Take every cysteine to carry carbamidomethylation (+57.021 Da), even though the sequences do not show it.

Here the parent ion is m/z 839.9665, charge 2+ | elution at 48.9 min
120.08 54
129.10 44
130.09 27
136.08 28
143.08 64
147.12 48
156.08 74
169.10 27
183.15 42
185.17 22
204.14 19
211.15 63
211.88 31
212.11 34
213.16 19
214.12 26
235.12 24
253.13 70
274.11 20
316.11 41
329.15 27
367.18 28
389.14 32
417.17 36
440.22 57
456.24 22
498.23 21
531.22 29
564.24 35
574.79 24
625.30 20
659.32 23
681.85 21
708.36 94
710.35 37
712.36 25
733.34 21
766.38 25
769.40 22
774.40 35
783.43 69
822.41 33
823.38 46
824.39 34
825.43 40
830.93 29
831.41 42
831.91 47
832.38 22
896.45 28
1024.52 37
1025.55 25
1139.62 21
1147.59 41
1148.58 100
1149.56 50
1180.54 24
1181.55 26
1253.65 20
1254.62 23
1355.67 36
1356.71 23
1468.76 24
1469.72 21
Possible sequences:
  IPLTDNTVIEEHLGK	very strong, 99%
Mods: none
Chemical formula: C74H123N19O25
Error: +14.7 ppm
Backbone bonds with an ion: 10 of 14
Species: Homo sapiens
Precursor neutral mass: 1677.918 Da
Cleavage: one end was not made by the enzyme
Order taken from the database: T7-I9, E10-H12
What each peak is:
y1+ 147.12
y2+ 204.14
y6+ 712.36
y9+ 1025.55
y10+ 1139.62
y11+ 1254.62
y12+ 1355.67
y13+ 1468.76
y14++ 783.43
b2+ 211.15
b12++ 681.85
y1-NH3+ 130.09
y14-H2O++ 774.40
a2+ 183.15

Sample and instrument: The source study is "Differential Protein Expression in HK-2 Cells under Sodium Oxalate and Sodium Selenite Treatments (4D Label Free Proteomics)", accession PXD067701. Taxonomy: Homo sapiens. The sample: strain: HK-2; material: cells. Peptides were generated by digestion with trypsin. Fragment spectra were generated by HCD and measured on Q Exactive.